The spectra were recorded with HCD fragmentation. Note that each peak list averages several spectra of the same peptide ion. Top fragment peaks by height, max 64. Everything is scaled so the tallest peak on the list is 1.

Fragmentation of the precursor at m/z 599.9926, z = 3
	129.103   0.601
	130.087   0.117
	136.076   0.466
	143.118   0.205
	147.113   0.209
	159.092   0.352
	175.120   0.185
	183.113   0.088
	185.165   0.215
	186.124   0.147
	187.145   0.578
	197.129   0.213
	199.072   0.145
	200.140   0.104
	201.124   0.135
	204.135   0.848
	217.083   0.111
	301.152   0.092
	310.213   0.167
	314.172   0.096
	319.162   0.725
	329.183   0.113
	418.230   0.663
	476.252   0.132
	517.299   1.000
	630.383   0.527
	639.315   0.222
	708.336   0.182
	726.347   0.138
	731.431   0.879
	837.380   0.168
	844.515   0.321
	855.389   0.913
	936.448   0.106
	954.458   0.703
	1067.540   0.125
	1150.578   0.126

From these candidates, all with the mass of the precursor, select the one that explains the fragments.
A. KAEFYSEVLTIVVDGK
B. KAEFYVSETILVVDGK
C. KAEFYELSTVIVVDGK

Result: A, KAEFYSEVLTIVVDGK. Per candidate, the matched b and y ions number 16 for A, 12 for B and 10 for C.

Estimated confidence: 0.99
Identified fragments:
- 517.299: y5+
- 855.389: b7+
- 731.431: y7+
- 204.135: y2+
- 319.162: y3+
- 954.458: b8+
- 418.230: y4+
- 129.103: y1-H2O+
- 630.383: y6+
- 136.076: immonium Y
- 844.515: y8+
- 639.315: b5+
- 147.113: y1+
- 708.336: b6-H2O+
- 837.380: b7-H2O+
- 186.124: y2-H2O+
- 199.072: int SE-H2O
- 726.347: b6+
- 476.252: b4+
- 1150.578: b10-H2O+
- 1067.540: b9+
- 130.087: y1-NH3+
- 329.183: b3+
- 217.083: int SE
- 936.448: b8-H2O+
- 200.140: b2+
- 314.172: int VVD
- 301.152: y3-H2O+
- 183.113: b2-NH3+